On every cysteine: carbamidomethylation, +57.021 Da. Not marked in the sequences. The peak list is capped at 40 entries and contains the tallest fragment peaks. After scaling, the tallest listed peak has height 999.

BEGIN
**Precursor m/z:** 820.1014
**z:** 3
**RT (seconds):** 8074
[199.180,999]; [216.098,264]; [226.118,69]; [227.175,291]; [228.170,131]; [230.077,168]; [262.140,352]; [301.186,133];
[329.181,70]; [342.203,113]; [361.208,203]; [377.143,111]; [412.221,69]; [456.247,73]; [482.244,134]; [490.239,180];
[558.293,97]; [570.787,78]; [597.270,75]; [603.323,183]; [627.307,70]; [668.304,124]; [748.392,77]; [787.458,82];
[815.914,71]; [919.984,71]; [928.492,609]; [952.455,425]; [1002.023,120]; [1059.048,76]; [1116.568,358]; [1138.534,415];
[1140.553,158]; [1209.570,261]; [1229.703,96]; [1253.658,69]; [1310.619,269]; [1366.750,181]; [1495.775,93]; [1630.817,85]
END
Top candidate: LIDNFPQTYHIESIALLEVKD
Confidence in the match: 0.99
Other possibilities: none
PTMs: none
Calculated monoisotopic mass: 2457.2791 Da
Measured neutral mass: 2457.282 Da
Residues whose order the peaks leave open: P6-Y9, I11-I14, A15-L16, L17-E18, K20-D21
What each peak is:
262.14 → y2
361.21 → y3
787.46 → y7
1229.70 → y11
1366.75 → y12
1002.02 → y17(2+)
1059.05 → y18(2+)
1116.57 → y19(2+)
227.18 → b2
342.20 → b3
456.25 → b4
603.32 → b5
928.49 → b16(2+)
919.98 → b16-17(2+)
199.18 → a2
226.12 → PQ internal
228.17 → VK internal
230.08 → DN internal
377.14 → DNF internal

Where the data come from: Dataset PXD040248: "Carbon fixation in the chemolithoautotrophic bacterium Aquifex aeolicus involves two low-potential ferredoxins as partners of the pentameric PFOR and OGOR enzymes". Sample: Aquifex aeolicus. Protease: trypsin. Acquired on Q Exactive with HCD.